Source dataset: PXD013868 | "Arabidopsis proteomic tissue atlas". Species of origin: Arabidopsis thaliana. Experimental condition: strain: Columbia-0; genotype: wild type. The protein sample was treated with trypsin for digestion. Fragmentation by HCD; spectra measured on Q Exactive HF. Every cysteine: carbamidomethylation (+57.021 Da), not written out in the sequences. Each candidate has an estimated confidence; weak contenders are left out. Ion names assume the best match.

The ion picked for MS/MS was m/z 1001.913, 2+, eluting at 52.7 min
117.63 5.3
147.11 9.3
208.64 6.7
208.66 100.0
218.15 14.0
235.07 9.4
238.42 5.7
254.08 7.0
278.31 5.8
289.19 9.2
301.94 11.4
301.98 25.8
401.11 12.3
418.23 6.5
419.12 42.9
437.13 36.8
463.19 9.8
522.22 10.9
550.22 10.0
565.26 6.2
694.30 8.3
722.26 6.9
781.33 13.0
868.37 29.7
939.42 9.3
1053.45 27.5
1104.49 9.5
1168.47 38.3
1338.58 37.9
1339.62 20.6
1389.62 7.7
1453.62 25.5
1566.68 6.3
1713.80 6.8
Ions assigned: 147.11 is y1 | 218.15 is y2 | 235.07 is int SM[Oxidation] | 289.19 is y3 | 418.23 is y4 | 419.12 is b4-H2O | 437.13 is b4 | 522.22 is a5 | 550.22 is b5 | 565.26 is y5 | 694.30 is y6 | 722.26 is b7 | 781.33 is y7 | 868.37 is y8 | 939.42 is y9 | 1053.45 is y10 | 1168.47 is y11 | 1338.58 is y13 | 1389.62 is y14-CH4SO | 1453.62 is y14 | 1566.68 is y15
Hits: {"DSSM[Oxidation]LDGLDNASSEM[Oxidation]EAAK": "99%"}
Modified residues: oxidation on M4 and oxidation on M15
Calculated monoisotopic mass: 2001.8143 Da
Bonds covered: 15 of 18
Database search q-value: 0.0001
Precursor neutral mass: 2001.811 Da
Order not shown by the fragments: D1-M4